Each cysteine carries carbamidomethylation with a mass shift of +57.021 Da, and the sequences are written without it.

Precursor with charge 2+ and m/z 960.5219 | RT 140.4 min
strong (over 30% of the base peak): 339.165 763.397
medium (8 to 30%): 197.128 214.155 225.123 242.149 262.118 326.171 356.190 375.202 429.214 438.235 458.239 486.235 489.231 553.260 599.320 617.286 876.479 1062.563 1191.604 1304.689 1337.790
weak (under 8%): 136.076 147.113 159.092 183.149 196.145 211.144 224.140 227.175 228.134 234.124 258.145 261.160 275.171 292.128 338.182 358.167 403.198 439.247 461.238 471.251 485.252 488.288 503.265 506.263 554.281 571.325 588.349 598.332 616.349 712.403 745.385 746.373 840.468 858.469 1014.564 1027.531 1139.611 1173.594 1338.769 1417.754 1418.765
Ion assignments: 147.113 [y1 +K] | 275.171 [y2 +Q] | 438.235 [y3 +Y] | 553.260 [y4 +D] | 763.397 [y6 +PI] | 876.479 [y7 +L] | 1062.563 [y8 +W] | 1191.604 [y9 +E] | 1304.689 [y10 +L] | 1417.754 [y11 +L] | 242.149 [b2 +QL] | 356.190 [b3 +N] | 503.265 [b4 +F] | 616.349 [b5 +L] | 858.469 [b7 +LE] | 258.145 [y2-NH3] | 745.385 [y6-H2O] | 746.373 [y6-NH3] | 1173.594 [y9-H2O] | 224.140 [b2-H2O] | 225.123 [b2-NH3] | 338.182 [b3-H2O] | 339.165 [b3-NH3] | 485.252 [b4-H2O] | 486.235 [b4-NH3] | 598.332 [b5-H2O] | 599.320 [b5-NH3] | 712.403 [b6-NH3] | 840.468 [b7-H2O] | 1027.531 [b8-NH3] | 1139.611 [b9-H2O] | 214.155 [a2] | 588.349 [a5] | 183.149 [internal LP-CO] | 211.144 [internal LP] | 227.175 [internal LL] | 228.134 [internal LN] | 234.124 [internal NF-CO] | 261.160 [internal FL] | 262.118 [internal NF] | 292.128 [internal YQ] | 326.171 [internal PID] | 375.202 [internal LNF] | 429.214 [internal LEW] | 488.288 [internal LNFL] | 489.231 [internal PIDY] | 136.076 [immonium Y] | 159.092 [immonium W] | 1418.765 [y11 iso1]
Peptide matches:
1. QLNFLLEWLPIDYQK	fairly high
Formula: C93H138N20O24
Theoretical neutral mass: 1919.0193 Da
Intensity explained: 84%
Bonds covered: 12 of 14
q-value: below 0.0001
Taxon: Streptococcus mutans
Precursor neutral mass: 1919.029 Da
Stretches of unproven order: Q1-L2, P10-I11

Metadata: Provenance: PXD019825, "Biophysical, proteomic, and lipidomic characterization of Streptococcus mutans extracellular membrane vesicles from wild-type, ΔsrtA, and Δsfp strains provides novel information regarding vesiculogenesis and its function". The biological source of the sample is Streptococcus mutans serotype C. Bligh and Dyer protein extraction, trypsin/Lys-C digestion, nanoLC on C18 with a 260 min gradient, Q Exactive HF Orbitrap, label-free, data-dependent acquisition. Sample details: material: cytoplasmic membrane; medium: Terleckyj defined medium; genotype: srtA deletion. Digestion was done with trypsin. What were the spectra measured on? Q Exactive HF.